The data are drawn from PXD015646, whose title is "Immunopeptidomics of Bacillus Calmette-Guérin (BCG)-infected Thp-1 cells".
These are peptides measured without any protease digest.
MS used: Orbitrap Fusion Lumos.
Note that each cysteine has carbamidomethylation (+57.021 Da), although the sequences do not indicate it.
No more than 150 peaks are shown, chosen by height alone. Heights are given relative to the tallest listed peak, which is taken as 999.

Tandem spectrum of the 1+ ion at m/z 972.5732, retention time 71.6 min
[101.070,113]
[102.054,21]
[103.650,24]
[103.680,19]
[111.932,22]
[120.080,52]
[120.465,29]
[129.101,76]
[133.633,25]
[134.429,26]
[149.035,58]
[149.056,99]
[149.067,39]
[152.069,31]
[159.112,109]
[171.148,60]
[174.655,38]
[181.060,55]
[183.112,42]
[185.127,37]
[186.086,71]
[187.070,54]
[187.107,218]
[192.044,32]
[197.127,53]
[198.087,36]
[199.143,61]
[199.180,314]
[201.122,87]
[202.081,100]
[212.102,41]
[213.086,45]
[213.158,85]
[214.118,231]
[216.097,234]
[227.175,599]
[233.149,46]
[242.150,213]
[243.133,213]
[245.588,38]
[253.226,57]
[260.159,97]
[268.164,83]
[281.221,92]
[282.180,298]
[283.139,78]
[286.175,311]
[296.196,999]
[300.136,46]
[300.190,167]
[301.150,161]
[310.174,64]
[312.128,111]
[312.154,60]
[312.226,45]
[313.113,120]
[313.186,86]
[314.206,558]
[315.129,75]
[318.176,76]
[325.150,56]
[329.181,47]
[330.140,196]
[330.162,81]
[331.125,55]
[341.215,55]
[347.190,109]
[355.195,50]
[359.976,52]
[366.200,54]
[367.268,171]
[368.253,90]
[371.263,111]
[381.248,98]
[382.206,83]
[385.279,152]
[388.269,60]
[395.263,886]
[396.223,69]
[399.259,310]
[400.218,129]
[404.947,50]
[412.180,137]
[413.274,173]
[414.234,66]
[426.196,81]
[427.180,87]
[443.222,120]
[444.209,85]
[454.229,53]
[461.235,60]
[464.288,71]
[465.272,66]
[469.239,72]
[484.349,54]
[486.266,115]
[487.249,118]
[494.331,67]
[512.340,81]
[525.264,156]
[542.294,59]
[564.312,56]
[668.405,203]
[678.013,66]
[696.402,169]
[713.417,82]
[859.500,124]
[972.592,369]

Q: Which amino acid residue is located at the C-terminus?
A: Residue: leucine or isoleucine (L/I).

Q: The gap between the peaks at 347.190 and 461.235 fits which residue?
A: The gap comes to 114.045. The residue that fits is asparagine (N), residue mass 114.043.

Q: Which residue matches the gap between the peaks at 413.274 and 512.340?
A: With a residue mass of 99.068, valine (V) matches the gap of 99.066.

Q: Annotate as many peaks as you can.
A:
260.159	y2
347.190	y3
461.235	y4
227.175	b2
314.206	b3
413.274	b4
512.340	b5
713.417	b7
242.150	y2-H2O
329.181	y3-H2O
443.222	y4-H2O
444.209	y4-NH3
542.294	y5-H2O
395.263	b4-H2O
494.331	b5-H2O
199.180	a2
385.279	a4
484.349	a5
268.164	internal-SVV-H2O
282.180	internal-LSV-H2O
283.139	internal-VNS-H2O
286.175	internal-SVV
300.190	internal-LSV
301.150	internal-VNS
312.128	internal-NSQ-H2O
313.186	internal-VVN
330.140	internal-NSQ
399.259	internal-LSVV
400.218	internal-SVVN
101.070	imm Q

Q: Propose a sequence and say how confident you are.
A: ILSVVNSQL
ID confidence: 99%
Other contenders: none found

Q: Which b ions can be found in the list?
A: b2, b3, b4, b5 and b7.